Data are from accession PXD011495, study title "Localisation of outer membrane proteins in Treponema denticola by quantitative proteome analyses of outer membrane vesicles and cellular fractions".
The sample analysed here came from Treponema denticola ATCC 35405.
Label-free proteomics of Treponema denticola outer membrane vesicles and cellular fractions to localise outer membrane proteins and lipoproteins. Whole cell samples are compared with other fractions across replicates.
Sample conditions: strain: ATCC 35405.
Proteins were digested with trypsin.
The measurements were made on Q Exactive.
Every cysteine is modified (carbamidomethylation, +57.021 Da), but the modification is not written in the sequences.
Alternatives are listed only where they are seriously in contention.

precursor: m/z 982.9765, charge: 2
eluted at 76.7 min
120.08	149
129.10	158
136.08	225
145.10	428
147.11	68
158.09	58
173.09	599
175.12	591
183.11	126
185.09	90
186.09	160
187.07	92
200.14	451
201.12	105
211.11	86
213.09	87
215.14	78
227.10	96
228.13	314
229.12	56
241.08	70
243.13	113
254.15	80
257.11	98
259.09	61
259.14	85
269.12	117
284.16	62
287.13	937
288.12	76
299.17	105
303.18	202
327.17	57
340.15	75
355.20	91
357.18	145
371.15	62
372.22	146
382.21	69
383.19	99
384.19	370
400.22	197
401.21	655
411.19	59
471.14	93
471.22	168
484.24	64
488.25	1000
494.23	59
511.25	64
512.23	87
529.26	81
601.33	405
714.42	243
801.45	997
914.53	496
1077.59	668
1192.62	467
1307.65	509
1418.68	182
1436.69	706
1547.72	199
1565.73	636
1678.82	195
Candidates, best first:
- TANLEEDDYISLLSPER (99%)
Modified residues: none
Precursor mass error: +0.5 ppm
Matched intensity: 88%
Cleavages seen: 14 of 16
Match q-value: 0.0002
Order taken from the database: T1-A2, P15-E16
Interpreted peaks:
ion	m/z
y4	488.25
y7	801.45
b3	287.13
y12	1436.69
y9	1077.59
y3	401.21
y13	1565.73
b2	173.09
y1	175.12
y11	1307.65
y8	914.53
y10	1192.62
NL-CO internal	200.14
a2	145.10
y5	601.33
y3-NH3	384.19
NL internal	228.13
y6	714.42
Imm-Y	136.08
b14-NH3	1547.72
b4	400.22
y14	1678.82
y12-H2O	1418.68
y4-NH3	471.22
AN internal	186.09
a4	372.22
NLE internal	357.18
IS-H2O internal	183.11
b3-H2O	269.12
LE internal	243.13
IS internal	201.12
ANL internal	299.17
b4-NH3	383.19
PE internal	227.10
SP internal	185.09
b5-NH3	512.23
a3	259.14
b5	529.26
LE-CO internal	215.14
EE-H2O internal	241.08
b4-H2O	382.21
b5-H2O	511.25
EE internal	259.09
y1-NH3	158.09